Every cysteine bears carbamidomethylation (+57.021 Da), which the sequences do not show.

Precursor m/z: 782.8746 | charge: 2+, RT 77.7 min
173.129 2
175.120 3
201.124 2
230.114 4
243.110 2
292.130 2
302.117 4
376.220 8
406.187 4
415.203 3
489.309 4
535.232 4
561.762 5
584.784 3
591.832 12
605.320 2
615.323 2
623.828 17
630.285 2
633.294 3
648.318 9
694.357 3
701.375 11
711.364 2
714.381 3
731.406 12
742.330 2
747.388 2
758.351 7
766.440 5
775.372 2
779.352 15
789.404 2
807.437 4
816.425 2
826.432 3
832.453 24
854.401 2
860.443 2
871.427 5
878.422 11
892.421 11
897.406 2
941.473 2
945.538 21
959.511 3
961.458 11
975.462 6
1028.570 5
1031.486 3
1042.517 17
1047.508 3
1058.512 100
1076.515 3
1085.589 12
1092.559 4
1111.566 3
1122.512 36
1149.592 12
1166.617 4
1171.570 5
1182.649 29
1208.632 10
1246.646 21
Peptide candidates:
1) SINQPM(ox)VMLEACR (90%)
PTMs: oxidation on M6; Share of listed intensity explained: 37%; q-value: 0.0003; Order not fixed by the main ion series: S1-I2, N3-Q4, P5-M6, A11-C12
Marked peaks:
1058.512: y9-CH4SO+
1122.512: y9+
779.352: y6+
961.458: y8-CH4SO+
878.422: y7+
648.318: y5+
561.762: y9++
535.232: y4+
406.187: y3+
175.120: y1+
173.129: a2+
201.124: b2+

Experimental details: Organisms in this study: Homo sapiens and Toxoplasma gondii RH. Recorded for this sample: strain: RH AP2XII-1 mAID / AP2XI-2 mAID; material: infected human foreskin fibroblast cells; genotype: AP2XII-1 and AP2XI-2 conditional double knockdown (auxin-inducible degron); treatment: indole-3-acetic acid (AP2 depletion); time: 48 h; medium: DMEM with 10% fetal bovine serum. The digestion used trypsin. Spectra were acquired on Q Exactive HF.